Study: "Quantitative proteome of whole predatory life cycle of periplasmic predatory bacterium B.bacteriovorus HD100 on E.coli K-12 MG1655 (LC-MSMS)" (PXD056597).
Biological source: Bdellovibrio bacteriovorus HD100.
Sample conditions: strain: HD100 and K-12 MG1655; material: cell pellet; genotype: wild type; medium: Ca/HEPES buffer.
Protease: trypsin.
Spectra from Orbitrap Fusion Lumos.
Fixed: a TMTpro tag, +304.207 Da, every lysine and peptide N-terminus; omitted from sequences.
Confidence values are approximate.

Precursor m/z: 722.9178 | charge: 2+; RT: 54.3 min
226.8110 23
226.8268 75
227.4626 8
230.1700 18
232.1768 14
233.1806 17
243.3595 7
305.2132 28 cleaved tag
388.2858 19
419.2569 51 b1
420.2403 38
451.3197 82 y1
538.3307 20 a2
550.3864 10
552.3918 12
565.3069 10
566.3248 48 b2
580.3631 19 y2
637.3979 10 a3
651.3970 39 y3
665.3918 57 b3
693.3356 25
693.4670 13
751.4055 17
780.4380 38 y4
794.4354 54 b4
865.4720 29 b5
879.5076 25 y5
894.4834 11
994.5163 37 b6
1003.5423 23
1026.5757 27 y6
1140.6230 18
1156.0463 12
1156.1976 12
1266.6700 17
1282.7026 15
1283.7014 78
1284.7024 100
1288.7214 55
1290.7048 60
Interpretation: NFVEAEK
Confidence in the match: near certain
PTMs: only the fixed ones
Matched intensity: 44%
Bond coverage: 6 of 6
Neutral mass: 1443.821 Da
Order not shown by the fragments: none